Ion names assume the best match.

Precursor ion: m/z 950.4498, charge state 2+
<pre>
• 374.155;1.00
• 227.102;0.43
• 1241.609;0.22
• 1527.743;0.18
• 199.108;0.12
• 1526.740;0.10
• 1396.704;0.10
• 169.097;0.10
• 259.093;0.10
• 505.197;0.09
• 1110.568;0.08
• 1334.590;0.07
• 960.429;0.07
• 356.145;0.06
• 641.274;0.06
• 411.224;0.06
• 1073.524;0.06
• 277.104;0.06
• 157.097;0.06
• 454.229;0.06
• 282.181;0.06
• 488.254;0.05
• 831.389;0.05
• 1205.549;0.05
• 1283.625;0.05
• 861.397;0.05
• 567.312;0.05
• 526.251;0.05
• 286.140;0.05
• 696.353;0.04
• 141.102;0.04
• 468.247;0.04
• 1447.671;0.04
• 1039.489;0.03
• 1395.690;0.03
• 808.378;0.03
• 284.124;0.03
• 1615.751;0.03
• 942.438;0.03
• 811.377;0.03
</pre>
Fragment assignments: y2 (277.104); y3 (374.155); y4 (505.197); y7 (861.397); b2 (157.097); b3 (286.140); b5 (454.229); b6 (567.312); b7 (696.353); b8 (811.377); b10 (1039.489); b13 (1395.690); b14 (1526.740); y2-H2O (259.093); y3-H2O (356.145); int(PA-CO) (141.102); int(PA) (169.097); int(EP-CO) (199.108); int(EP) (227.102); int(PAL) (282.181); int(GEP) (284.124); int(EPAL) (411.224); int(KDLM) (488.254); int(PALED) (526.251); int(PALEDD) (641.274); b14 isotope (1527.743)
Proposed sequence: VGEPALEDDLKDLMPEE (high)
Modified residues: none
Intensity explained: 76%
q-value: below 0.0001
Organism: Sordaria macrospora
Precursor neutral mass: 1898.885 Da

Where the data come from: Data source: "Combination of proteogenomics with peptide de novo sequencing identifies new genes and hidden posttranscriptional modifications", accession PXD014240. The specimen is from Sordaria macrospora. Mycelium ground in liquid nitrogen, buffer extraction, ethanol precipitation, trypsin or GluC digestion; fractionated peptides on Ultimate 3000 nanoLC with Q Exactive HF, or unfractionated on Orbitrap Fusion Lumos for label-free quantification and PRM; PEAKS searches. Experimental condition: strain: R19027 (wild type); genotype: wild type; genome: PRJNA391581; material: mycelium; time: 7 days; medium: BMM liquid medium; method: trypsin digestion, pH 8. The protease used was trypsin.